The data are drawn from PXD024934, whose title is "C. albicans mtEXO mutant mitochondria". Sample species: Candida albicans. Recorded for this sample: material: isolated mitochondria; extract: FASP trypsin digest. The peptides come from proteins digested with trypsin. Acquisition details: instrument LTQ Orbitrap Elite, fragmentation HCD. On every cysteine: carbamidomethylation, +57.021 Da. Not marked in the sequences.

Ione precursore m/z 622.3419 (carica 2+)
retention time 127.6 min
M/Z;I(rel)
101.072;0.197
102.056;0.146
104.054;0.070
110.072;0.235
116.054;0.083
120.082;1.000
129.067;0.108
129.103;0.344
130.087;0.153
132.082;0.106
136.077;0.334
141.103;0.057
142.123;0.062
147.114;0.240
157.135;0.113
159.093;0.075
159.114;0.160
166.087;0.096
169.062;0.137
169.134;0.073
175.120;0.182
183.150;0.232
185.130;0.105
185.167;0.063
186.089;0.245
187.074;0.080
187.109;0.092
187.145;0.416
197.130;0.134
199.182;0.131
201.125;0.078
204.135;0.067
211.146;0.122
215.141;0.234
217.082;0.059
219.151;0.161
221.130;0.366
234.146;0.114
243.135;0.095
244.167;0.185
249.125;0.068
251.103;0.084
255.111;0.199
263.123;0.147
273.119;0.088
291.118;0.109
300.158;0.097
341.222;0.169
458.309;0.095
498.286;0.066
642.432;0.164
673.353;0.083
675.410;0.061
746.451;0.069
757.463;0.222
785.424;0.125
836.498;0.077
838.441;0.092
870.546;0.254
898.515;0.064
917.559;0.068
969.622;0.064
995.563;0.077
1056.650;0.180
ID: TFPLYQFISK, firm
Modifications: none | Elemental formula: C62H90N12O15 | Precursor error: +3.5 ppm | Matched intensity: 33% | Cleavages seen: 5 of 9 | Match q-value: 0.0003 | From protein: Lmo1p (LMO1, A0A1D8PR98) | Organism: Candida albicans | Observed mass: 1242.669 Da | Order taken from the database: T1-F2, Y5-I8
What each peak is:
immonium Q 101.072
immonium F 120.082
y1-H2O+ 129.103
y1-NH3+ 130.087
immonium Y 136.077
y1+ 147.114
a2+ 221.130
y2+ 234.146
b2+ 249.125
y8++ 498.286
y6+ 785.424
y7+ 898.515
y8+ 995.563